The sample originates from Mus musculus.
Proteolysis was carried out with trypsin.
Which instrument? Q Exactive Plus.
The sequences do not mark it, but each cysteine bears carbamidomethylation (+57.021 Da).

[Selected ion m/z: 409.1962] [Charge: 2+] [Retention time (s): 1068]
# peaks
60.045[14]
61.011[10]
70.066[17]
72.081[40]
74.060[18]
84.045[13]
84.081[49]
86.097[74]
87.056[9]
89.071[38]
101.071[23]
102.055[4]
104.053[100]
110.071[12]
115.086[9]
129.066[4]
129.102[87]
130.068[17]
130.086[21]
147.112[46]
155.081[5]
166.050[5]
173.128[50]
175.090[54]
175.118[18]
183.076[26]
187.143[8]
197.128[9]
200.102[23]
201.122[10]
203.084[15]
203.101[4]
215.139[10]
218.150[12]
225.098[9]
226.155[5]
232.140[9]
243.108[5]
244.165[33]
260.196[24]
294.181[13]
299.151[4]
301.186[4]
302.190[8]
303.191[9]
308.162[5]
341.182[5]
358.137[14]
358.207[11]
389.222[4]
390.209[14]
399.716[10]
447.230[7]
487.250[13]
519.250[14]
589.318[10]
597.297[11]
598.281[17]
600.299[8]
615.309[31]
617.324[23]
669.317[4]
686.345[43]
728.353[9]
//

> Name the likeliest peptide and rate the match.
MAQENPK (0.99)

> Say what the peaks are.
* 70.066 = immonium P
* 84.045 = immonium E-H2O
* 84.081 = immonium K-NH3
* 87.056 = immonium N
* 101.071 = immonium Q
* 102.055 = immonium E
* 104.053 = immonium M
* 129.102 = y1-H2O
* 130.086 = y1-NH3
* 147.112 = y1
* 175.090 = a2
* 203.084 = b2
* 226.155 = y2-H2O
* 244.165 = y2
* 299.151 = y5-H2O++
* 308.162 = y5++
* 341.182 = y3-NH3
* 358.207 = y3
* 487.250 = y4
* 597.297 = y5-H2O
* 598.281 = y5-NH3
* 615.309 = y5
* 669.317 = y6-NH3
* 686.345 = y6